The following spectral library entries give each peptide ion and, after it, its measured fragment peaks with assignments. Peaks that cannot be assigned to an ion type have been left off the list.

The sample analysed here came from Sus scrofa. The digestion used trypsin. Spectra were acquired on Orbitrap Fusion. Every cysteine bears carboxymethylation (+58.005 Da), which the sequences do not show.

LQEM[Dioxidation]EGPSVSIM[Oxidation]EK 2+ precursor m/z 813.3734
225.123 26 b2-NH3
242.149 66 b2
258.108 9 int(QE)
258.144 5 y2-H2O
275.069 12 int(EM[Dioxidation]-H2O)
276.155 8 y2
293.080 14 int(EM[Dioxidation])
350.100 7 int(M[Dioxidation]EG)
359.193 6 y3-CH4SO
371.193 19 b3
404.112 18 int(EM[Dioxidation]E-H2O)
421.138 6 int(QEM[Dioxidation])
422.122 8 int(EM[Dioxidation]E)
423.190 37 y3
453.737 5 y8(2+)
534.222 12 b4
536.275 16 y4
550.182 5 int(QEM[Dioxidation]E)
559.308 16 y5-CH4SO
623.306 100 y5
663.262 10 b5
720.288 6 b6
722.374 18 y6
747.826 18 y13-H2O(2+)
756.830 7 y13(2+)
804.359 7 p-H2O(2+)
804.862 11 p-NH3(2+)
809.405 8 y7
842.459 15 y8-CH4SO
899.479 28 y9-CH4SO
906.459 62 y8
963.479 84 y9
985.427 10 b9-H2O
1003.439 8 b9
1028.520 8 y10-CH4SO
1074.518 6 y10-H2O
1092.520 34 y10
1191.551 12 y11-CH4SO
1255.550 38 y11
1320.595 29 y12-CH4SO
1366.573 15 y12-H2O
1384.590 93 y12
1495.618 11 y13-NH3
P(correct): 90%

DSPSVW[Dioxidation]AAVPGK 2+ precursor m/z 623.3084
129.102 3 y1-H2O
130.086 1 y1-NH3
147.112 5 y1
155.081 2 int(PG)
157.097 3 int(SP-CO)
167.081 3 int(SP-H2O)
175.071 10 a2
185.092 6 int(SP)
186.123 2 y2-H2O
203.066 4 b2
204.134 8 y2
282.109 3 b3-H2O
283.176 4 y3-H2O
284.161 2 y3-NH3
290.113 2 int(W[Dioxidation]A)
301.187 100 y3
361.151 5 int(W[Dioxidation]AA)
369.140 4 b4-H2O
387.153 2 b4
400.255 6 y4
460.219 7 int(VW[Dioxidation]AA)
468.208 4 b5-H2O
471.294 2 y5
502.229 5 int(PSVW[Dioxidation])
513.275 4 y10-H2O(2+)
522.280 79 y10(2+)
542.329 6 y6
573.265 4 int(PSVW[Dioxidation]A)
644.302 10 int(PSVW[Dioxidation]AA)
743.372 18 y7-NH3
760.398 14 y7
828.352 3 b8-H2O
846.360 3 b8
859.464 10 y8
927.419 3 b9-H2O
928.478 1 y9-H2O
945.434 2 b9
946.495 16 y9
1043.549 8 y10
P(correct): 90%

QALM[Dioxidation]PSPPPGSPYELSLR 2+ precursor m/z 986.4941
155.083 3 int(PG)
157.098 4 int(PS-CO)
172.109 3 a2
175.120 10 y1
185.093 4 int(PS)
200.104 6 b2
277.124 9 int(LM[Dioxidation])
288.205 7 y2
295.178 3 b3-H2O
296.163 11 b3-NH3
313.190 16 b3
348.165 3 int(ALM[Dioxidation])
375.238 3 y3
458.211 23 b4-H2O
459.198 19 b4-NH3
476.224 19 b4
488.324 7 y4
559.803 6 y10(2+)
573.279 4 b5
608.330 22 y11(2+)
642.301 9 b6-H2O
643.286 4 b6-NH3
656.856 89 y12(2+)
660.309 6 b6
748.900 4 y14(2+)
877.487 18 y7
977.502 32 p-H2O(2+)
1021.534 5 y9
1077.516 3 b11-H2O
1095.536 3 b11
1118.599 33 y10
1198.628 4 y11-NH3
1215.649 45 y11
1312.705 100 y12
1399.740 11 y13
1478.780 4 y14-H2O
1496.794 94 y14
1659.828 12 y15
1772.912 3 y16
P(correct): 90%

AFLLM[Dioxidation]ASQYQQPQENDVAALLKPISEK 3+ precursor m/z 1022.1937
191.119 20 a2
219.115 33 b2
332.201 29 b3
348.162 11 int(LM[Dioxidation]A)
363.194 16 y3
390.212 13 int(LLM[Dioxidation])
573.333 81 y5
584.243 15 int(PQEND)
701.431 26 y6
814.517 18 y7
876.493 100 y16(2+)
927.606 21 y8
931.520 19 y17-H2O(2+)
932.014 31 y17-NH3(2+)
996.043 16 y18-NH3(2+)
998.640 18 y9
1069.672 27 y10
1086.092 15 y19(2+)
1141.620 13 y20-NH3(2+)
1168.763 11 y11
1185.569 24 b10
1193.617 22 y21(2+)
1229.136 13 y22(2+)
1310.663 24 y23(2+)
1367.212 11 y24(2+)
1397.831 12 y13
1751.976 46 y16
P(correct): 90%